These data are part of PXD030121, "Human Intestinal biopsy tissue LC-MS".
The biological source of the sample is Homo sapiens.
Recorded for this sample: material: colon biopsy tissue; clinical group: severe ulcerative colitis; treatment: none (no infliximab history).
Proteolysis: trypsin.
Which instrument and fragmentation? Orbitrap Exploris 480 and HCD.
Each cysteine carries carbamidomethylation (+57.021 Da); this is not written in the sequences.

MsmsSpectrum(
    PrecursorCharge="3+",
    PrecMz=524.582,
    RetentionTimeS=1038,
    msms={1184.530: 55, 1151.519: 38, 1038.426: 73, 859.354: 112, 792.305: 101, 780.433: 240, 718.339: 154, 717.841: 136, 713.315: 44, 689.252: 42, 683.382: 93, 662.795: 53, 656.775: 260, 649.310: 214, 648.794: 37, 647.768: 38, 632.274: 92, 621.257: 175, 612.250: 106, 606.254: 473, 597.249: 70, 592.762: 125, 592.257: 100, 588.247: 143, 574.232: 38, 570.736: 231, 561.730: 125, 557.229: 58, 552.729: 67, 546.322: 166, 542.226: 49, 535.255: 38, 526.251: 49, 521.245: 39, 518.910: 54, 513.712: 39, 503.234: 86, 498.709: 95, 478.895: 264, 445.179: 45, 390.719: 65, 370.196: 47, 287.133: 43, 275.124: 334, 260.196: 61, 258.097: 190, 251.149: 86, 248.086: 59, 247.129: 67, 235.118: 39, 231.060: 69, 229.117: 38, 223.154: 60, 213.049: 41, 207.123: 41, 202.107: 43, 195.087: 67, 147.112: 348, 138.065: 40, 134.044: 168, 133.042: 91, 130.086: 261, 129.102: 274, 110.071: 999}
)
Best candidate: HHLDECPHSQALK - 99%
Modified residues: only the fixed ones | Molecular formula: C66H102N22O21S | Source protein: Anterior gradient protein 2 homolog (AGR2, O95994) | Protein's organism: Homo sapiens | Measured neutral mass: 1570.724 Da | Peptide ends: one end was not made by the enzyme
Labelled peaks: 110.07 imm(H) | 147.11 y1 | 275.12 b2 | 129.10 y1-18 | 478.90 y12^3 | 130.09 y1-17 | 656.78 b11^2 | 780.43 y7 | 649.31 y11^2 | 621.26 b10^2 | 546.32 y5 | 718.34 y12^2 M+1 | 717.84 y12^2 | 612.25 b10-18^2 | 792.31 b6 | 683.38 y6 | 632.27 b5 | 133.04 imm(C(cam)) | 251.15 HL internal | 503.23 b4 | 247.13 a2 | 390.72 y7^2 | 260.20 y2 | 223.15 HL-28 internal | 557.23 b9^2 | 1184.53 y10 | 518.91 precursor-17^3 | 526.25 y9-18^2 | 370.20 b3-18 | 445.18 b7^2 | 713.32 b12^2 | 287.13 SQA internal | 207.12 PH-28 internal | 138.07 b2^2 | 513.71 b8^2 | 521.25 PHSQA internal | 235.12 PH internal | 535.26 y9^2 | 647.77 b11-18^2 | 229.12 LD internal